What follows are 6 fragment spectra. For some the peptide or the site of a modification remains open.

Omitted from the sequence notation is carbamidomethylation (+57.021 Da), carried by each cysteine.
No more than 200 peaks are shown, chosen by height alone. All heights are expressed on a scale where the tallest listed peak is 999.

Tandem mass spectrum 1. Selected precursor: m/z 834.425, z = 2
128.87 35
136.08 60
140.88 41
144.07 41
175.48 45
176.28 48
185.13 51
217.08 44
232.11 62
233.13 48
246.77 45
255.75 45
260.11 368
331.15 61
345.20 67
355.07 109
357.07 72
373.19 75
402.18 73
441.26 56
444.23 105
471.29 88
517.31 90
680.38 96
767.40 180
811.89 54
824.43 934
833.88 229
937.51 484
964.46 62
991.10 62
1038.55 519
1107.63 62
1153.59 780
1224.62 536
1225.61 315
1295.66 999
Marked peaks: 517.31 y5, 680.38 y6 +Y, 767.40 y7 +S, 824.43 y8 +G, 937.51 y9 +L, 1038.55 y10 +T, 1153.59 y11 +D, 1224.62 y12 +A, 1295.66 y13 +A, 260.11 b2 +CV, 373.19 b3 +I, 444.23 b4 +A, 232.11 a2, 345.20 a3, 185.13 int IA, 217.08 int DT, 136.08 imm(Y)
Leading candidate: CVIAADTLGSYGTLAR (99%)
Intensity explained: 77% | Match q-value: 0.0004

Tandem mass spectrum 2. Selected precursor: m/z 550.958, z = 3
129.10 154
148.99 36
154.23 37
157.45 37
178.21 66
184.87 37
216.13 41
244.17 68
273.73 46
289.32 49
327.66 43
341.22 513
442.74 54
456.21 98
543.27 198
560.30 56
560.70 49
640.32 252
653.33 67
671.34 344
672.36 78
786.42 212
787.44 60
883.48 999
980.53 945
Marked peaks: 244.17 y2 +PK, 341.22 y3 +P, 786.42 y8, 883.48 y9 +P, 980.53 y10 +P, 216.13 b2 +KS, 543.27 b5 +PTE, 671.34 b6 +Q, 129.10 y1-H2O, 653.33 b6-H2O, 327.66 b6-NH3++, 456.21 int PTEQ
Leading candidate: KSPTEQPPGGPPHPPK (90%)
Intensity explained: 81% | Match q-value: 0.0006 | Protein: ATP-dependent Clp protease ATP-binding subunit clpX-like, mitochondrial isoform X2 (LOC113493766, A0A7E5VGY0)

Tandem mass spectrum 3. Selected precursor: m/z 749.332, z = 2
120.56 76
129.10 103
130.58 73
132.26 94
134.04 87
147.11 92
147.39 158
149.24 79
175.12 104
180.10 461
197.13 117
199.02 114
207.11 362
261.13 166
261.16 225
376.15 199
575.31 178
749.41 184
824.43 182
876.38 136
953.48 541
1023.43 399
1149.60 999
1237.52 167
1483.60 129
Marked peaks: 147.11 y1 +K, 261.16 y2 +N, 876.38 y7, 1023.43 y8 +F, 261.13 b2 +LM[+15.9949], 376.15 b3 +D, 1237.52 b10, 129.10 y1-H2O, 197.13 b2-CH4SO
Leading candidate: LM[+15.9949]DVFEENQN[+0.9840]NK (65%); alternatively LM[+15.9949]DVFEEN[+0.9840]QNNK (25%)

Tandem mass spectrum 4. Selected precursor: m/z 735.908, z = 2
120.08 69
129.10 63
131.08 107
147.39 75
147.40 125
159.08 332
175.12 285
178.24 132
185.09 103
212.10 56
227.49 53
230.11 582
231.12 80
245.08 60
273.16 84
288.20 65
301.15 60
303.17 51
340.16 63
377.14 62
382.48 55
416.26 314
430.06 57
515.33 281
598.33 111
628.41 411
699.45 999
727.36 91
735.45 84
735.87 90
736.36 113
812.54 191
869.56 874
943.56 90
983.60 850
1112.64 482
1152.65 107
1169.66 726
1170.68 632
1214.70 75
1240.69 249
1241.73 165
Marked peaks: 175.12 y1 +R, 288.20 y2 +I, 416.26 y3 +Q, 515.33 y4 +V, 628.41 y5 +L, 699.45 y6 +A, 812.54 y7 +L, 869.56 y8 +G, 983.60 y9 +N, 1112.64 y10 +E, 1169.66 y11 +G, 1240.69 y12 +A, 159.08 b2 +SA, 230.11 b3 +A, 301.15 b4 +A, 1152.65 y11-NH3, 212.10 b3-H2O, 340.16 b5-H2O, 131.08 a2, 273.16 a4, 231.12 b3 iso1
Leading candidate: SAAAGENGLALVQIR at M+1 (99%)
Intensity explained: 75% | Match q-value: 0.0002 | Protein: Uncharacterized protein LOC113493813 (LOC113493813, A0A7E5VHA9)

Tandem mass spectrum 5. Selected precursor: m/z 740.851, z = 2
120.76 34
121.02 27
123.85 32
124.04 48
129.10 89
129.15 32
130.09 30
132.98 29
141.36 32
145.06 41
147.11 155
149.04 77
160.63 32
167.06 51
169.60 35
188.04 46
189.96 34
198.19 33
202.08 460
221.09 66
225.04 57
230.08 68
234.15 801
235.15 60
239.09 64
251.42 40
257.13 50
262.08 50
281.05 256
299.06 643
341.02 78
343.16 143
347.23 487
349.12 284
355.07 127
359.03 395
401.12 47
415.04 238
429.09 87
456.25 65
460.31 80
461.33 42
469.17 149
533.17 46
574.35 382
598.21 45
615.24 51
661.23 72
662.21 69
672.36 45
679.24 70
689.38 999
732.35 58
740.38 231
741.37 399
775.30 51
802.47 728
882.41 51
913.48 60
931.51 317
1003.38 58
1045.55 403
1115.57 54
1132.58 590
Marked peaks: 147.11 y1 +K, 234.15 y2 +S, 347.23 y3 +I, 460.31 y4 +I, 574.35 y5 +N, 689.38 y6 +N[+0.9840], 802.47 y7 +L, 931.51 y8 +E, 1045.55 y9 +N, 1132.58 y10 +S, 145.06 b2 +SG, 202.08 b3 +G, 349.12 b4 +M[+15.9949], 679.24 b7 +SNE, 129.10 y1-H2O, 130.09 y1-NH3, 672.36 y6-NH3, 1115.57 y10-NH3, 533.17 b6-NH3, 615.24 b7-CH4SO, 661.23 b7-H2O, 662.21 b7-NH3, 775.30 b8-NH3, 1003.38 b10-H2O, 230.08 int N[+0.9840]N, 262.08 int GGM[+15.9949], 343.16 int LN[+0.9840]N, 456.25 int LN[+0.9840]NI, 235.15 y2 iso1
Leading candidate: SGGM[+15.9949]SNELN[+0.9840]NIISK (95%)
Intensity explained: 64% | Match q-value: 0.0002

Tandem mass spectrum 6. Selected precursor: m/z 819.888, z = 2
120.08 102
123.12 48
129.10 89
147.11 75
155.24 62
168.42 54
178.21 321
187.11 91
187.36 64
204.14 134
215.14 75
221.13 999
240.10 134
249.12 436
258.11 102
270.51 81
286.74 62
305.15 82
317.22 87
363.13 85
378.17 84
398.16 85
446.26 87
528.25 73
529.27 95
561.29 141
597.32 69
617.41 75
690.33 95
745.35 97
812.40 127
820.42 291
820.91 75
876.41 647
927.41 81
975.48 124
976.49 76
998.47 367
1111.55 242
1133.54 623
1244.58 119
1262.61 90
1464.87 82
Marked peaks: 147.11 y1 +K, 204.14 y2 +G, 317.22 y3 +L, 446.26 y4 +E, 561.29 y5 +D, 690.33 y6 +E, 876.41 y7 +W, 975.48 y8 +V, 1133.54 y10 +GT, 249.12 b2 +TF, 378.17 b3 +E, 129.10 y1-H2O, 187.11 y2-NH3, 1244.58 y11-NH3, 745.35 b7-H2O, 221.13 a2, 240.10 int EQ-H2O, 258.11 int EQ, 120.08 imm(F)
Leading candidate: TFEQGTVWEDELGK (99%)
Intensity explained: 61% | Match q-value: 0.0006 | Protein: ATP-citrate synthase (LOC113505697, A0A7E5WTZ2)

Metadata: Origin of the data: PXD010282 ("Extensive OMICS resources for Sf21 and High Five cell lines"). The study's record names Spodoptera frugiperda and Trichoplusia ni. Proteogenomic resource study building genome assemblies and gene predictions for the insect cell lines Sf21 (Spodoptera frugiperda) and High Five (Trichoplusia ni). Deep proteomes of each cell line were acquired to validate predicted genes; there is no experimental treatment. Proteins were proteolysed with trypsin. The peak lists were processed by MaxQuant, which moves fragments of known charge to their 1+ m/z.